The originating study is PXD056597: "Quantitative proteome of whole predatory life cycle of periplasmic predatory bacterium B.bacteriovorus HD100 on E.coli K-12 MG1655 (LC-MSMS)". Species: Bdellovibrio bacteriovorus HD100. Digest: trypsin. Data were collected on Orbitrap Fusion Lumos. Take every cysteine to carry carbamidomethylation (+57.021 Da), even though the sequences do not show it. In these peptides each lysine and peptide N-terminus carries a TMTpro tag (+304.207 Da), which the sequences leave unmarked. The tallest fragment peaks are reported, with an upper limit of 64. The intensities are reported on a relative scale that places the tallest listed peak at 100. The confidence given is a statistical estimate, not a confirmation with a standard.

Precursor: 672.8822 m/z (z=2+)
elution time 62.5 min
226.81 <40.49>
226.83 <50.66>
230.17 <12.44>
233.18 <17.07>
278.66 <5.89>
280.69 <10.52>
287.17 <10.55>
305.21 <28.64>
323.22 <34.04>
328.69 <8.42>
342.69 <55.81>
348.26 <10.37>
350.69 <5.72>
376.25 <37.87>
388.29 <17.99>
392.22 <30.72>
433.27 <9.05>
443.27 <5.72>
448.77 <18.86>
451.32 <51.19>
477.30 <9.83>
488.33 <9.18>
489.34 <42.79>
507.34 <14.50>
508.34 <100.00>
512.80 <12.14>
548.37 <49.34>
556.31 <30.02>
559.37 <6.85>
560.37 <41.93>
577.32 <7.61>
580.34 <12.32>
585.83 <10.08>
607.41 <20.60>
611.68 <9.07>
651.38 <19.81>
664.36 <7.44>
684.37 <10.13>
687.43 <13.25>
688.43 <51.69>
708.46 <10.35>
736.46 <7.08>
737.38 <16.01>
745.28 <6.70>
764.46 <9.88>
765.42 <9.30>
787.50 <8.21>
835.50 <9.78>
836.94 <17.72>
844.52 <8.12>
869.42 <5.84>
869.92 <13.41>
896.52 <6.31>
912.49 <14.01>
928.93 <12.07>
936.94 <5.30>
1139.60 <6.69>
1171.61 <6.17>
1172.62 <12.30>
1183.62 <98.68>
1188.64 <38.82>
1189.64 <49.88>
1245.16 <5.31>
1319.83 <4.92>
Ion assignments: cleaved tag (305.21) | b1 (433.27) | b2 (580.34) | b3 (651.38) | precursor-NH3^2+ (664.36) | b4 (764.46) | y7 (765.42) | b5 (835.50) | y8 (912.49)
Shortlist:
1. QFALAATYR: 90%
Modified residues: only the fixed ones | Molecular formula: C56[13C]7H98N14[15N]2O16 | Monoisotopic mass: 1343.7522 Da | Precursor error: -1.8 ppm | Matched intensity: 9% | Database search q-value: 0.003 | Species: Bdellovibrio bacteriovorus | Measured neutral mass: 1343.750 Da